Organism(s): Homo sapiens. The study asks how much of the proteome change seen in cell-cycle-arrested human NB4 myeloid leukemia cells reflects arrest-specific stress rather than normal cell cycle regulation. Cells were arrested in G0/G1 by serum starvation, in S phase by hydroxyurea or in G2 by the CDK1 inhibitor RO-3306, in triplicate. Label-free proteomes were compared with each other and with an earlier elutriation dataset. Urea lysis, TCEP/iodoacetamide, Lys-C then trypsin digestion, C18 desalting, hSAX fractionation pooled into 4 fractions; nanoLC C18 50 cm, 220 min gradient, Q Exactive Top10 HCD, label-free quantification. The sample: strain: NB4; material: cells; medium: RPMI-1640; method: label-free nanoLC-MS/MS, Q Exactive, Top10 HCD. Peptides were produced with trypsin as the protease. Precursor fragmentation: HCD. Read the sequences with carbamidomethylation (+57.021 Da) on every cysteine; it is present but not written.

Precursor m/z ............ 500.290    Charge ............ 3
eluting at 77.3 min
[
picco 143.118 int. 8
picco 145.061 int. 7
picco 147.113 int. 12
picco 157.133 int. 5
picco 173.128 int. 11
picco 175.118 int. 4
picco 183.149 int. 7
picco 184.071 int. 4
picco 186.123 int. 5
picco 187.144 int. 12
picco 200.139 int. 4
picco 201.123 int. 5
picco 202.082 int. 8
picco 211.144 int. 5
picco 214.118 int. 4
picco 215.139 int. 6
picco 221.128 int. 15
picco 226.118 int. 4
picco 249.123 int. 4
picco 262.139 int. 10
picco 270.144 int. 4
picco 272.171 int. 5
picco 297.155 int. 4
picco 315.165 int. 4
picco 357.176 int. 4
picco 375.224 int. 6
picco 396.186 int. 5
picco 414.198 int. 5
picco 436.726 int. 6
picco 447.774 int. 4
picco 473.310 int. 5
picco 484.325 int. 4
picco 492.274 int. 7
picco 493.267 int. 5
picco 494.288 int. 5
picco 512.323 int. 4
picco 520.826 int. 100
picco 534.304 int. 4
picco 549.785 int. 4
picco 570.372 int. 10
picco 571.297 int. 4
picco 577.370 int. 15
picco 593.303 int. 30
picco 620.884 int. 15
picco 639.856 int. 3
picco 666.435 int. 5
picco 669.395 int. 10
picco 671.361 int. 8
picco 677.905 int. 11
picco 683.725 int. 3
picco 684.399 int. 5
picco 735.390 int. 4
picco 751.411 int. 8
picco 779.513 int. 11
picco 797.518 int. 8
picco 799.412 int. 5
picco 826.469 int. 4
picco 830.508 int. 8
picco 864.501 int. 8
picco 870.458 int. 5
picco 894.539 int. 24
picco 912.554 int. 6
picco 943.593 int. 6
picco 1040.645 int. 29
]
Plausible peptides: {"GSNSLPLLRSVLDK": "almost certain"}
Theoretical neutral mass: 1497.8515 Da
Protein: Transmembrane protein 33 (TMEM33, P57088)
Protein's organism: Homo sapiens
What each peak is: y9++ (520.826), y9 (1040.645), y11++ (620.884), y10++ (577.370), y1 (147.113), y12++ (677.905), int(SL-CO) (173.128), y2 (262.139), y12-NH3++ (669.395), int(SN) (202.082), y7 (830.508), int(LP-CO) (183.149), b2 (145.061), y8 (943.593), y3 (375.224), int(LP) (211.144), int(SL) (201.123), parent-H2O+++ (494.288), int(NSL-H2O) (297.155), int(SN-H2O) (184.071), int(NSL) (315.165)